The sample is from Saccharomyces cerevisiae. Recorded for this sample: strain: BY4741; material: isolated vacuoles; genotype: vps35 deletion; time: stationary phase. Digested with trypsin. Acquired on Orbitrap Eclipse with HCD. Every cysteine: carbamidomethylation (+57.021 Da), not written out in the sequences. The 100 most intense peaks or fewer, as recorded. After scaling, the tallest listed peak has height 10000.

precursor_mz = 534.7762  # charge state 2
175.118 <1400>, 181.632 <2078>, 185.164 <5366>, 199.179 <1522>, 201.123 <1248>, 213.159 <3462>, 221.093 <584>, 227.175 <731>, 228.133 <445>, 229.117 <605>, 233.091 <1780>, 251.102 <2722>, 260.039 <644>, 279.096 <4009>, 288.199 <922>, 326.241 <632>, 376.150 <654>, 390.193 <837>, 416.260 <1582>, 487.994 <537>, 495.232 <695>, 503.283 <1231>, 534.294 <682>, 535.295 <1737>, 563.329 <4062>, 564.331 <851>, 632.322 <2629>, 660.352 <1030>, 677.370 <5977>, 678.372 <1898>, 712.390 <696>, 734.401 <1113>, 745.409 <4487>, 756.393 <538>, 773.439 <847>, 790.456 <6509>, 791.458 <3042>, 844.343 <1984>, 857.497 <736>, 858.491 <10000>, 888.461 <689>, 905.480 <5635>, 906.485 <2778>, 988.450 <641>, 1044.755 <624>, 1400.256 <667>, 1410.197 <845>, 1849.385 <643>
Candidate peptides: {"YDLNFQLR": "very strong"}
Calculated monoisotopic mass: 1067.5400 Da; Intensity explained: 47%; Backbone bonds with an ion: 7 of 7; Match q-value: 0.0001; Protein: Vacuolar membrane protein PEP3 (PEP3, P27801); Precursor neutral mass: 1067.538 Da; Order not shown by the fragments: none
Fragment assignments: y1 at 175.118, y2 at 288.199, y3 at 416.260, y4 at 563.329, y5 at 677.370, y6 at 790.456, y7 at 905.480, b2 at 279.096, y7-17 at 888.461, a2 at 251.102, internal-DL-28 at 201.123, internal-LN at 228.133, internal-DL at 229.117, y4 isotope at 564.331, y5 isotope at 678.372, y6 isotope at 791.458, y7 isotope at 906.485